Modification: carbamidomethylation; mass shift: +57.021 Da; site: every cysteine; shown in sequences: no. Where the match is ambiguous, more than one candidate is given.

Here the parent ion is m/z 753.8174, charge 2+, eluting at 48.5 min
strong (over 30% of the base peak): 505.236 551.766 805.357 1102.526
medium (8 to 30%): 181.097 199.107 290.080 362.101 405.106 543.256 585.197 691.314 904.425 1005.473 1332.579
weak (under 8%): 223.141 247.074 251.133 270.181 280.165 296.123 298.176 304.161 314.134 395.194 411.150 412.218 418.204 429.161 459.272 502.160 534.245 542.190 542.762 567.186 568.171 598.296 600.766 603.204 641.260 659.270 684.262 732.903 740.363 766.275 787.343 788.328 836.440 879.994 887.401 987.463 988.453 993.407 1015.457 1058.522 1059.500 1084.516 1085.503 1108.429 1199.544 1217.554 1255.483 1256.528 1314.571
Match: (+43.01)-MDDPTVNWSNER (0.99)
Monoisotopic mass: 1505.6205 Da
Precursor mass error: -0.2 ppm
Residues the ladder does not order: E11-R12
Marked peaks:
int. PT-H2O: 181.097
int. PT: 199.107
int. PTV-H2O: 280.165
b2: 290.080
int. DPT-H2O: 296.123
int. PTV: 298.176
y2: 304.161
int. DPT: 314.134
b3: 405.106
int. PTVN: 412.218
y3: 418.204
int. DDPT: 429.161
b4: 502.160
y4: 505.236
y9-H2O^2+: 542.762
y9-NH3^2+: 543.256
y9^2+: 551.766
b5-H2O: 585.197
int. PTVNW: 598.296
y10-NH3^2+: 600.766
b5: 603.204
b6-H2O: 684.262
y5: 691.314
y6-H2O: 787.343
y6-NH3: 788.328
y6: 805.357
y7-NH3: 887.401
y7: 904.425
y8-H2O: 987.463
y8-NH3: 988.453
y8: 1005.473
y9-H2O: 1084.516
y9-NH3: 1085.503
y9: 1102.526
y10-H2O: 1199.544
y10: 1217.554
y11-H2O: 1314.571
y11: 1332.579

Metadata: Source species: Homo sapiens. enzyme=trypsin. Acquired with HCD fragmentation.